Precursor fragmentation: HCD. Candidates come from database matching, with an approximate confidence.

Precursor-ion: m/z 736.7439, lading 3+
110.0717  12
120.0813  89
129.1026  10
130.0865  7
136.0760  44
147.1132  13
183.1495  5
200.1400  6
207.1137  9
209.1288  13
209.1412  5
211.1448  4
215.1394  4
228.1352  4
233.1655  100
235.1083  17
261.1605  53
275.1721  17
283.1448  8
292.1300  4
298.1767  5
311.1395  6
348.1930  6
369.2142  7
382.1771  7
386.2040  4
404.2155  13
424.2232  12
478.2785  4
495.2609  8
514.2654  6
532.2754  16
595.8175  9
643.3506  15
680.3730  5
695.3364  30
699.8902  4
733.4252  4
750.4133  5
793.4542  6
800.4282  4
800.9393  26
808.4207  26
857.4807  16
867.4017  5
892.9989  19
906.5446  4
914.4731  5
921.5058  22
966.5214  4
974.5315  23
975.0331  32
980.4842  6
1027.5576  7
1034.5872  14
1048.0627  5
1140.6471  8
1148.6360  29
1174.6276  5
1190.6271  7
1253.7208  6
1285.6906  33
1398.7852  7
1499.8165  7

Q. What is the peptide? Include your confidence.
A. LFYAITTLHNLLLYQEGAK [99%]

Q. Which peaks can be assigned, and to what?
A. 110.0717: imm H; 120.0813: imm F; 129.1026: y1-H2O; 130.0865: y1-NH3; 136.0760: imm Y; 147.1132: y1; 200.1400: y2-H2O; 207.1137: int YA-CO; 215.1394: int IT; 228.1352: int NL; 233.1655: a2; 235.1083: int YA; 261.1605: b2; 275.1721: y3; 283.1448: int FY-CO; 292.1300: int YQ; 311.1395: int FY; 348.1930: int YAI; 382.1771: int FYA; 386.2040: y4-H2O; 404.2155: y4; 424.2232: b3; 478.2785: int LHNL; 495.2609: b4; 514.2654: y5-H2O; 532.2754: y5; 643.3506: y11(2+); 695.3364: y6; 699.8902: y12(2+); 750.4133: y13(2+); 800.9393: y14(2+); 808.4207: y7; 857.4807: y15(2+); 892.9989: y16(2+); 921.5058: y8; 974.5315: y17(2+); 975.0331: y17(2+) iso1; 1034.5872: y9; 1048.0627: y18(2+); 1148.6360: y10; 1174.6276: b10; 1285.6906: y11; 1398.7852: y12; 1499.8165: y13

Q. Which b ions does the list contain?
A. b2, b3, b4 and b10.

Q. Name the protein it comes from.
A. Junction plakoglobin (JUP, P14923), residues 243 to 261.

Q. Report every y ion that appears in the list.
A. y1, y3, y4, y5, y6, y7, y8, y9, y10, y11, y12, y13, y14, y15, y16, y17 and y18.

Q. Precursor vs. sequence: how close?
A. The error is +4.9 ppm relative to the theoretical m/z of 736.7403.